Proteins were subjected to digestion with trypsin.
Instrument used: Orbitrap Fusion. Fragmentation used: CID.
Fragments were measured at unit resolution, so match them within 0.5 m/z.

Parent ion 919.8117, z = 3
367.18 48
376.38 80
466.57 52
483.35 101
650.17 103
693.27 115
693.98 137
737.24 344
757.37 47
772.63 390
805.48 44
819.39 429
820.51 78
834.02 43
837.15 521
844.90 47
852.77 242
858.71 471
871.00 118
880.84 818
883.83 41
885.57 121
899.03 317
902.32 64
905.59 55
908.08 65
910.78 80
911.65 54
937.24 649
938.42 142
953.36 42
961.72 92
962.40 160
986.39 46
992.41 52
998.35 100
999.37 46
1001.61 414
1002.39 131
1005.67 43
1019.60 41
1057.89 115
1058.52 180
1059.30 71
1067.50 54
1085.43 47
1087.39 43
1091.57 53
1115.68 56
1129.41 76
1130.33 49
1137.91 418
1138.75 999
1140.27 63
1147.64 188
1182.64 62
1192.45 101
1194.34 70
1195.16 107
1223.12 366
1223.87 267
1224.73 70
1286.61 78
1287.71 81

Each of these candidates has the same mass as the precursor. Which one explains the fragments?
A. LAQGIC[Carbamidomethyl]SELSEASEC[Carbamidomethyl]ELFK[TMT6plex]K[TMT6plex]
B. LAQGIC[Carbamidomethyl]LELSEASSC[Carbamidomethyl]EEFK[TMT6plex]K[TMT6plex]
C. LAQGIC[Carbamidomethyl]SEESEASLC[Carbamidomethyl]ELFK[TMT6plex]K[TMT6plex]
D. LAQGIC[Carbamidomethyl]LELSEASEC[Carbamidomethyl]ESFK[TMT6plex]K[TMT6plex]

The answer is LAQGIC[Carbamidomethyl]LELSEASSC[Carbamidomethyl]EEFK[TMT6plex]K[TMT6plex], option B. b and y ions matched: 9 for A, 19 for B, 9 for C and 17 for D.

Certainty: very strong, 99%
Annotated peaks: 1138.75 y5; 880.84 y3 or y11^2; 937.24 y12^2; 837.15 y10^2; 858.71 y18^3; 1137.91 y15^2; 1001.61 y13^2; 772.63 y9^2; 1223.12 y17^2; 737.24 y8^2; 1058.52 y14^2; 885.57 b8; 650.17 y6^2; 483.35 b5; 376.38 y1